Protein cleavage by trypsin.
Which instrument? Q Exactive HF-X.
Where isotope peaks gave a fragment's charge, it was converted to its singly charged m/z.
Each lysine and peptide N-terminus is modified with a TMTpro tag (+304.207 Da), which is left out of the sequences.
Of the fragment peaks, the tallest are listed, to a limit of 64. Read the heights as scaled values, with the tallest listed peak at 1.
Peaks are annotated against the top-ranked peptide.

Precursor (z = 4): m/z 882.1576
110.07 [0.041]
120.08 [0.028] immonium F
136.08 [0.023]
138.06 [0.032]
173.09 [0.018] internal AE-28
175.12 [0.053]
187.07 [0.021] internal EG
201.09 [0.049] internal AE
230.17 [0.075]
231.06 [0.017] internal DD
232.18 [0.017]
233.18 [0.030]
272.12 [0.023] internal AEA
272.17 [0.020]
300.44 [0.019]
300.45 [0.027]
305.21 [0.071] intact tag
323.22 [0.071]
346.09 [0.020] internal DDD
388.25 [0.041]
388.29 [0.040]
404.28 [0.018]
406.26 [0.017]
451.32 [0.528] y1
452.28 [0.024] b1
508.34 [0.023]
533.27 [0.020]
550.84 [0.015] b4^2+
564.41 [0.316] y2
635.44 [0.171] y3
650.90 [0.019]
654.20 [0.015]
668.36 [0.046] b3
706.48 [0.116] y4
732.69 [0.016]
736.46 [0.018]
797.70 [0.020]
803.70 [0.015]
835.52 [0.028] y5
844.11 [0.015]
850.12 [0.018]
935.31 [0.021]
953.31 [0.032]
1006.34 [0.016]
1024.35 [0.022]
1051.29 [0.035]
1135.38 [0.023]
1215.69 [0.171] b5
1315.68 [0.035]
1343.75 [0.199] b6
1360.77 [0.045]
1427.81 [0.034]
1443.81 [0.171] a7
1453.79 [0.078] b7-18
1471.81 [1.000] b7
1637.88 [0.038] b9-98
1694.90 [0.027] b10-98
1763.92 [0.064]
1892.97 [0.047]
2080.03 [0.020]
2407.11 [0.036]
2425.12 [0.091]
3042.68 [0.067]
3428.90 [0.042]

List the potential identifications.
{"FTDKDQQPS[+79.9663]GS[+79.9663]EGEDDDAEAALK": "99%"}

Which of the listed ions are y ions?
y1, y2, y3, y4 and y5.

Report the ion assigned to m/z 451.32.
m/z 451.32 represents y1, namely the last residue (K), charge 1+.

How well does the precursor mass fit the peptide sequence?
Taking 882.1586 as the calculated m/z, the error equals -1.2 ppm.

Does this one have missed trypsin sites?
Uncut after K4; total 1.